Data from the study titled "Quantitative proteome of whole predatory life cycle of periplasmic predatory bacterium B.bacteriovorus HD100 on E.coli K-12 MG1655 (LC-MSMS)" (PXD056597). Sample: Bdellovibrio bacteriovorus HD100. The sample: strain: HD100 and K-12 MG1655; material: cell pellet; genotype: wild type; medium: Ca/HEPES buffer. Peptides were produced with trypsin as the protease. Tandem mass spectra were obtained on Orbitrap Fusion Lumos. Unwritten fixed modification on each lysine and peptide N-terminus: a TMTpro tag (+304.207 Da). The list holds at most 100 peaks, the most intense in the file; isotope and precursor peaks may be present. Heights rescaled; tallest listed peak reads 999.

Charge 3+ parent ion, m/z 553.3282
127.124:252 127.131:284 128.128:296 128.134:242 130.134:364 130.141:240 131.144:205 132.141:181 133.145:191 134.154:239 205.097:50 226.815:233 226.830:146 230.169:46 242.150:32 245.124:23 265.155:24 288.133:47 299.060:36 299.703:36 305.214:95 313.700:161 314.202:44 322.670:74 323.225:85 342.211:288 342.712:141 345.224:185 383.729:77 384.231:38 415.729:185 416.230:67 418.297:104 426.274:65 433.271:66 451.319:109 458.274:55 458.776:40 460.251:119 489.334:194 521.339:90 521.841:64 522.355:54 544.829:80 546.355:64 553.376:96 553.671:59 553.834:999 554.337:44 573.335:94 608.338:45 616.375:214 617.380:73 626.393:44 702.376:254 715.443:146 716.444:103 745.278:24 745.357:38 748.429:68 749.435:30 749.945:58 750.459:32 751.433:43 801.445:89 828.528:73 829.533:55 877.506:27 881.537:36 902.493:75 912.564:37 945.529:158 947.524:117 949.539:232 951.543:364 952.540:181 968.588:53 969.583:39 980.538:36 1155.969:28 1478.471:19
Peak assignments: [(616.38, "y6+"), (715.44, "y7+"), (828.53, "y8+"), (418.30, "b1+"), (489.33, "b2+"), (626.39, "b3+"), (313.70, "b3++"), (342.21, "b4++"), (415.73, "b5++"), (245.12, "y2-NH3+"), (968.59, "y10-CH4SO+"), (242.15, "internal-GAL"), (305.21, "intact tag"), (127.12, "reporter ion"), (127.13, "reporter ion"), (128.13, "reporter ion"), (128.13, "reporter ion"), (130.13, "reporter ion"), (130.14, "reporter ion"), (131.14, "reporter ion"), (132.14, "reporter ion"), (133.15, "reporter ion"), (134.15, "reporter ion"), (314.20, "b3++ isotope"), (342.71, "b4++ isotope"), (416.23, "b5++ isotope"), (617.38, "y6+ isotope"), (716.44, "y7+ isotope"), (829.53, "y8+ isotope"), (969.58, "y10-CH4SO+ isotope")]
Proposed sequence: IAHGM[Oxidation]IVGALISR (prob. 0.99)
Elemental formula: C67[13C]7H129N19[15N]2O19S
Calculated mass: 1656.9670 Da
Precursor error: -2.5 ppm
Intensity explained: 47%
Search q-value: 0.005
From protein: MaoC family protein (maoC, Q6MPS9)
Location: 51-63
Organism: Bdellovibrio bacteriovorus
Order not fixed by the main ion series: G8-R13